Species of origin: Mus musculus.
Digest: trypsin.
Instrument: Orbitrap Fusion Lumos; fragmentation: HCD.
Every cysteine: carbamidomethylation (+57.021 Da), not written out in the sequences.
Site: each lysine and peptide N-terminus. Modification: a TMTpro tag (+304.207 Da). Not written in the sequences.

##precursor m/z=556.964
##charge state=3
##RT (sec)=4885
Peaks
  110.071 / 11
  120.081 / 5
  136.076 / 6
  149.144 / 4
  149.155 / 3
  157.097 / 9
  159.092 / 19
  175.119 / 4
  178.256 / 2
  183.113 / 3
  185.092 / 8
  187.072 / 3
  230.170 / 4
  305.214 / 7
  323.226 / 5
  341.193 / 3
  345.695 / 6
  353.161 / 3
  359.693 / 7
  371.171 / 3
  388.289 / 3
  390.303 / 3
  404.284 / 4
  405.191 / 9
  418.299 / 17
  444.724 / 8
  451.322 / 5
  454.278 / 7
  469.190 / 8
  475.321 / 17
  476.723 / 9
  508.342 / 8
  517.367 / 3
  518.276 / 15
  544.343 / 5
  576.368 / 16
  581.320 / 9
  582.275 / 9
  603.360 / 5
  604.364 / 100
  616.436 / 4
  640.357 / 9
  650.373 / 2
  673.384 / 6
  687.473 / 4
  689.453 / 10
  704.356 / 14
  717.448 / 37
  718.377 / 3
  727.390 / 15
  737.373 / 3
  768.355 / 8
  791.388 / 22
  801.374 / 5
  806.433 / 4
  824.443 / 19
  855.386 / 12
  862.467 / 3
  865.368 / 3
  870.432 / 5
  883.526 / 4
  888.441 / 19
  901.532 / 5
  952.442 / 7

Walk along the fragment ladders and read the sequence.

The precursor appears at m/z 556.964 with charge 3+; its neutral mass is 1667.870 Da.

Starting from water plus a proton (19.018), the y series reads from the C-terminus:
y1 175.119: +156.101 = R
y3 469.190: +294.071 = maybe M(+15.99) + M(+15.99)
y4 582.275: +113.085 = L/I
y5 768.355: +186.080 = W
y6 855.386: +87.031 = S
y7 952.442: +97.056 = P
What remains between the final y ion and the whole peptide (MH+)? 716.44 = a gap that this step does not resolve

Reading the b ions from the N-terminus, with a proton (1.007) as the start:
b1 418.299: +417.292 = L/I with the terminal +304.21
b2 475.321: +57.022 = G
b3 604.364: +129.043 = E
b4 717.448: +113.084 = L/I
b6 901.532: +184.084 = perhaps P + S (order unknown)

These singly charged ions give only part of the sequence: LGELPSWL<gap 294.071>R. Each L may be isoleucine.

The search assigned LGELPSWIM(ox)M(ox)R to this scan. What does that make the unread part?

M(ox)M(ox) accounts for the 294.071 gap (calc. 294.071).
Whole peptide: calculated 1667.870 Da, measured 1667.870.

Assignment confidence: very high
Peaks accounted for: internal PS-CO (157.097); imm(W) (159.092); y1 (175.119); internal PS (185.092); internal GE (187.072); tag ion (305.214); internal PSW-H2O (353.161); internal PSW (371.171); a1 (390.303); y3-CH4SO (405.191); b1 (418.299); y7-CH4SO^2 (444.724); y3 (469.190); b2 (475.321); y7^2 (476.723); y4-CH4SO (518.276); a3 (576.368); y4 (582.275); b3 (604.364); a4 (689.453); y5-CH4SO (704.356); b4 (717.448); y5 (768.355); y6-CH4SO (791.388); y6 (855.386); b6-H2O (883.526); y7-CH4SO (888.441); b6 (901.532); y7 (952.442)